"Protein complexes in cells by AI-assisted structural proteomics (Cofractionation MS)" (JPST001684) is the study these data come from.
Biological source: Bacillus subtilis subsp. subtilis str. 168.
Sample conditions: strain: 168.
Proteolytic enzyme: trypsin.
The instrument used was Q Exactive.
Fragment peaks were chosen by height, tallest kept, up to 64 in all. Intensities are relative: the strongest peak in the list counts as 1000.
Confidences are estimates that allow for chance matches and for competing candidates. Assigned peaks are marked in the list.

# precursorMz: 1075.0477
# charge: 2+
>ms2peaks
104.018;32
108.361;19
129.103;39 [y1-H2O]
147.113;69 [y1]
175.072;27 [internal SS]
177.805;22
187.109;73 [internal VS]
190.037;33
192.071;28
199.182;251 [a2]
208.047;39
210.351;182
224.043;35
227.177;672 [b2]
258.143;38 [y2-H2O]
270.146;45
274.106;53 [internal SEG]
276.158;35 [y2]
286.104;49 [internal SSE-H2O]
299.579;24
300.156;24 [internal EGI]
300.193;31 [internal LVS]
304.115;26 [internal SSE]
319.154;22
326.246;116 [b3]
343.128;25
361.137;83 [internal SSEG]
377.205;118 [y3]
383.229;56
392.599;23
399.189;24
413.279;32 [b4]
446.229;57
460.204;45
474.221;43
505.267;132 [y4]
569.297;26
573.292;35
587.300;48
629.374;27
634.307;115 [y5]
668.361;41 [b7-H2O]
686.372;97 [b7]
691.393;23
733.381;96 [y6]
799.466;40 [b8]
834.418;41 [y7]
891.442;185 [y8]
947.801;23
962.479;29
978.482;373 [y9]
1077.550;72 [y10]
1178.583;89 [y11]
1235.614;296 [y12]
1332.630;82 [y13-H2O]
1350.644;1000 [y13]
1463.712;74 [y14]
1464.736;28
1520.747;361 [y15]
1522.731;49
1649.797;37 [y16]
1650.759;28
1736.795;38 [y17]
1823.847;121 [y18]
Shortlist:
1. ILVSSEGIN[Deamidated]GTVSGTVEQTEK: 99%
Modifications: deamidation on N9
Elemental formula: C90H153N23O37
Precursor mass error: +0.5 ppm
Explained intensity: 82%
Bond coverage: 19 of 20
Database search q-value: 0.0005
Source protein: tRNA uridine(34) hydroxylase (trhO, O31457)
Location: 39-59